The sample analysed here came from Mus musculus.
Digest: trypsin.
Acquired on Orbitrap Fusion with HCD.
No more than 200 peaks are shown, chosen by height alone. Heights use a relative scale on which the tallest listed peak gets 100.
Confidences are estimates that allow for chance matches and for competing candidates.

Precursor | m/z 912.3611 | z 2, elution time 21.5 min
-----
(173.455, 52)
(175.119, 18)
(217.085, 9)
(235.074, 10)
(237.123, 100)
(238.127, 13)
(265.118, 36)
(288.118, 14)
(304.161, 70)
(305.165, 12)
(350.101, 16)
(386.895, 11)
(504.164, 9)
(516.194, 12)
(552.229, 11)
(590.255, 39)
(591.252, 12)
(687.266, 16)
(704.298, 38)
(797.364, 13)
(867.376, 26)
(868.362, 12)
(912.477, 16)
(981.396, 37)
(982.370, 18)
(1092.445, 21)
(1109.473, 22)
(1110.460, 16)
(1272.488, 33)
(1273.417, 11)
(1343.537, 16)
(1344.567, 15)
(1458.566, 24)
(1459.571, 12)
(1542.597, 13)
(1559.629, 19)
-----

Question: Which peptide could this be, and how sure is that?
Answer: TYTDAM[+31.9898]QNYNGNDER
Estimated probability: 0.90

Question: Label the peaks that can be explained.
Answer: y1 (175.119), int(TD) (217.085), int(AM[+31.9898]) (235.074), a2 (237.123), a2 13C (238.127), b2 (265.118), int(TDA) (288.118), y2 (304.161), y2 13C (305.165), int(DAM[+31.9898]) (350.101), b5 (552.229), y5 (590.255), y6-NH3 (687.266), y6 (704.298), y7 (867.376), y8 (981.396), y9-NH3 (1092.445), y9 (1109.473), y10 (1272.488), y11 (1343.537), y12 (1458.566), y12 13C (1459.571), y13-NH3 (1542.597), y13 (1559.629)

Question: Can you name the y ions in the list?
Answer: y1, y2, y5, y6, y7, y8, y9, y10, y11, y12 and y13.